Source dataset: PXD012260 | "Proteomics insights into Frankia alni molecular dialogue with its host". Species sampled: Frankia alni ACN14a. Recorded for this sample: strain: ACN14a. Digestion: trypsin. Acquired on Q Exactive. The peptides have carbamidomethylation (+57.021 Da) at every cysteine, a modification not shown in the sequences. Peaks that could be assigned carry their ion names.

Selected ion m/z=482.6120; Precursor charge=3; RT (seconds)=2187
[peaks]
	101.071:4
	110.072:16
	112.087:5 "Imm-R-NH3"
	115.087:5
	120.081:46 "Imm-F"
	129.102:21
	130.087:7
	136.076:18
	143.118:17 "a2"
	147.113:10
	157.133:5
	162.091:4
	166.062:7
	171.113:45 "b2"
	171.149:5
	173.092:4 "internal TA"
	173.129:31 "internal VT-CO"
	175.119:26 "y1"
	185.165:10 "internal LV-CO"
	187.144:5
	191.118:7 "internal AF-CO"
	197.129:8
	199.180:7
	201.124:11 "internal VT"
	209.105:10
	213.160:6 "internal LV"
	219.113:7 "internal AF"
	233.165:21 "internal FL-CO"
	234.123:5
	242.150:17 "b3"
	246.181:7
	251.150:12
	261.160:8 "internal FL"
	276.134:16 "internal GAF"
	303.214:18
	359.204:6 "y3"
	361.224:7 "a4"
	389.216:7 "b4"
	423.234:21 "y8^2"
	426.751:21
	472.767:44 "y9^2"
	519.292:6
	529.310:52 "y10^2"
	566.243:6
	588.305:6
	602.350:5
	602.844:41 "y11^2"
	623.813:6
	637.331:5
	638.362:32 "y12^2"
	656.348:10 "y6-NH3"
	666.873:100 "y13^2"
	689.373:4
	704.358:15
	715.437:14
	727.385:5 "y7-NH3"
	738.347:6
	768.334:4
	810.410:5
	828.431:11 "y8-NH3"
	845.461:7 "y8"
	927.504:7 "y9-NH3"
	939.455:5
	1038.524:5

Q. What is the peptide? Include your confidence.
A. IGAFLVTAGTRPSR
Match probability: 0.99

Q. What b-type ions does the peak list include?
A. b2, b3 and b4.

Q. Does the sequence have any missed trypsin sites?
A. No missed cleavages.

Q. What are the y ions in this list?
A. y1, y3, y8, y9, y10, y11, y12 and y13.